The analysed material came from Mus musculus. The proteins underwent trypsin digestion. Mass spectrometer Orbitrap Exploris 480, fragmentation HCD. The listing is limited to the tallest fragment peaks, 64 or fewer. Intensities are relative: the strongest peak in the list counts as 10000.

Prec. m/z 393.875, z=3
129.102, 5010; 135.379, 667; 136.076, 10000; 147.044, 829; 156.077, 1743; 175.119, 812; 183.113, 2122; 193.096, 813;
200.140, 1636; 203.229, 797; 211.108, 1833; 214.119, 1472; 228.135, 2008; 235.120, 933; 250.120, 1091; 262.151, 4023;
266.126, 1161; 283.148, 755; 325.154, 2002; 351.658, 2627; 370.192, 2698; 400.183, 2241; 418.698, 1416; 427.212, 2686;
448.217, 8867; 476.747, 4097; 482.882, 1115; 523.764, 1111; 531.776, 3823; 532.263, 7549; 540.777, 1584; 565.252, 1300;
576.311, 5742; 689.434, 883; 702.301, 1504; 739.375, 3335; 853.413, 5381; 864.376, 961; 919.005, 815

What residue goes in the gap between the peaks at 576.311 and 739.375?
A residue mass of 163.063, that of tyrosine (Y), matches the observed gap of 163.064.

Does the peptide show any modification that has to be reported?
Nope.

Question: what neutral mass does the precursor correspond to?
It is 1178.603 Da, since (m/z − 1.00728) × 3 gives that value.

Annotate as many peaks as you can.
ion	m/z
y_1	175.12
y_2	262.15
y_4	448.22
y_5	576.31
y_6	739.38
y_6^2	370.19
y_7	853.41
y_7^2	427.21
y_8^2	476.75
y_9^2	540.78
b_2	228.14
y_7-NH3^2	418.70
y_9-H2O^2	531.78
y_9-NH3^2	532.26
b_2-NH3	211.11
a_2	200.14
internal-VN	214.12
Imm-Y	136.08

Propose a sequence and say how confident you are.
VQVNYKGESR
How sure: confident

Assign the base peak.
The ion Imm-Y accounts for m/z 136.076: the immonium ion of tyrosine.

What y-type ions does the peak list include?
y1, y2, y4, y5, y6, y7, y8 and y9.